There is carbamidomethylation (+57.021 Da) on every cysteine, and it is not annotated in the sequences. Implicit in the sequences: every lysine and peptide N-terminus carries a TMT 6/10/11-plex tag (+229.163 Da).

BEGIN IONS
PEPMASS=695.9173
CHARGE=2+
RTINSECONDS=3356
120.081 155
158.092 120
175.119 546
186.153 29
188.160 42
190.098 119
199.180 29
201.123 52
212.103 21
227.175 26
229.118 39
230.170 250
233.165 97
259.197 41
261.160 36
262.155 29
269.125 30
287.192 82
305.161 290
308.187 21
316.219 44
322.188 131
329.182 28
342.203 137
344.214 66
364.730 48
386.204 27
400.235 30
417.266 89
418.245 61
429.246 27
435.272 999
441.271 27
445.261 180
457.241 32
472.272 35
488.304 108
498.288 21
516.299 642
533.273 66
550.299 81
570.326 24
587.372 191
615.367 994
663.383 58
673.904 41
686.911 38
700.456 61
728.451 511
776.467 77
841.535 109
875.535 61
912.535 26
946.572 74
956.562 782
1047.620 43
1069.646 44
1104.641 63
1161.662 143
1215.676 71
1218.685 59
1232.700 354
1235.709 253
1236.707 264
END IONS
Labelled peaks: 175.119 = y1; 322.188 = y2; 435.272 = y3; 550.299 = y4; 663.383 = y5; 776.467 = y6; 875.535 = y7; 946.572 = y8; 1047.620 = y9; 1104.641 = y10; 287.192 = b1; 344.214 = b2; 445.261 = b3; 516.299 = b4; 615.367 = b5; 728.451 = b6; 841.535 = b7; 956.562 = b8; 1069.646 = b9; 158.092 = y1-17; 305.161 = y2-17; 418.245 = y3-17; 533.273 = y4-17; 498.288 = b4-18; 259.197 = a1; 316.219 = a2; 417.266 = a3; 488.304 = a4; 587.372 = a5; 700.456 = a6; 686.911 = parent-18^2+; 199.180 = int. IL-28; 201.123 = int. LD-28; 227.175 = int. IL; 229.118 = int. LD; 233.165 = int. IF-28; 261.160 = int. IF; 329.182 = int. GTAV; 342.203 = int. ILD; 441.271 = int. VILD; 120.081 = F immonium; 230.170 = tag ion
First choice: GGTAVILDIFR
ID confidence: 99%
Modified residues: only the fixed ones | Mass error: +1.3 ppm | Intensity explained: 81% | Bond coverage: 10 of 10 | Protein: N-terminal EF-hand calcium-binding protein 2 (Necab2, F1LQY6) | Species: Rattus norvegicus | Order not shown by the fragments: none

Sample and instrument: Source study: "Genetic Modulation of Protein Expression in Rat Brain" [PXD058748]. Species: Rattus norvegicus. Sample conditions: material: whole brain. Proteins were cut into peptides with trypsin. Fragmentation was carried out by HCD, with Orbitrap Fusion as the instrument.